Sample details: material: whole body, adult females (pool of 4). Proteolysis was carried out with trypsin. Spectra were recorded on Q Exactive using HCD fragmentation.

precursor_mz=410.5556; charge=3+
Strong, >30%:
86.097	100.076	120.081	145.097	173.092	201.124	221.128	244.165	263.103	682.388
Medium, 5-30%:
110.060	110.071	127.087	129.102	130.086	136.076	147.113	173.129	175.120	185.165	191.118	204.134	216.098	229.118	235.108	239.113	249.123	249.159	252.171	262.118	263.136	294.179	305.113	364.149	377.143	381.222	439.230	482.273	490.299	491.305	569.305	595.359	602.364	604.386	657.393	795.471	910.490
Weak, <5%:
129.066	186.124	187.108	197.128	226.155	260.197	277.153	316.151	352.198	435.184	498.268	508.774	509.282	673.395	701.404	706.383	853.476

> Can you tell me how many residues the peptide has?
11 residues long.

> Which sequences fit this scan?
ATFDISITHPK
Probability correct: 99%

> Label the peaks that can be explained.
86.097: imm L/I
110.071: imm H
120.081: imm F
129.102: y1-H2O+
130.086: y1-NH3+
145.097: a2+
147.113: y1+
173.092: b2+
173.129: int(IS-CO)
191.118: y3++
201.124: int(IS)
221.128: int(TF-CO)
226.155: y2-H2O+
229.118: int(DI)
235.108: int(FD-CO)
239.113: int(TH)
244.165: y2+
249.123: int(TF)
263.103: int(FD)
316.151: int(DIS)
352.198: int(ITH)
364.149: int(TFD)
381.222: y3+
435.184: b4+
439.230: int(SITH)
482.273: y4+
595.359: y5+
682.388: y6+
795.471: y7+
910.490: y8+

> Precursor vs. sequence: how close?
m/z calculated: 410.5557. Resulting error: -0.2 ppm.

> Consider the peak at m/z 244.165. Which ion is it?
The annotation at m/z 244.165 is y2+, which stands for the last 2 residues (PK), charge 1+.

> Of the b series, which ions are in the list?
b2 and b4.